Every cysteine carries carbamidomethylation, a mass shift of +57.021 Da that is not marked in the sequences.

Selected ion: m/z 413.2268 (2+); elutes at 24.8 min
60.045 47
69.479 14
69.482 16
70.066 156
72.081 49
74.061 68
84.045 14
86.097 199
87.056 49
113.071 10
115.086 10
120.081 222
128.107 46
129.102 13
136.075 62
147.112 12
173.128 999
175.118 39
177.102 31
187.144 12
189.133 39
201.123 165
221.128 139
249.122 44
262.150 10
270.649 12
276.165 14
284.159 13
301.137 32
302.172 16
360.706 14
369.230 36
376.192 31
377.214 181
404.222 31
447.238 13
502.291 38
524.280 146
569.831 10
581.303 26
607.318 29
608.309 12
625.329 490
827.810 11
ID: SITFTSR[Methyl] (prob. 50%); or SLTFTSR[Methyl] (prob. 50%)
Mass alone cannot separate the I and L versions.
Observed mass: 824.439 Da
Annotated peaks for the first candidate:
| m/z | ion |
|---|---|
| 60.045 | a1 |
| 74.061 | T immonium |
| 86.097 | L/I immonium |
| 120.081 | F immonium |
| 173.128 | a2 |
| 189.133 | y1 |
| 201.123 | b2 |
| 221.128 | int(TF-CO) |
| 249.122 | int(TF) |
| 276.165 | y2 |
| 284.159 | b3-H2O |
| 302.172 | b3 |
| 360.706 | y6-H2O^2 |
| 377.214 | y3 |
| 404.222 | precursor-H2O^2 |
| 524.280 | y4 |
| 607.318 | y5-H2O |
| 608.309 | y5-NH3 |
| 625.329 | y5 |

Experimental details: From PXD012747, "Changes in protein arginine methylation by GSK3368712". Source species: Homo sapiens. The digesting enzyme was trypsin. Ions fragmented via HCD.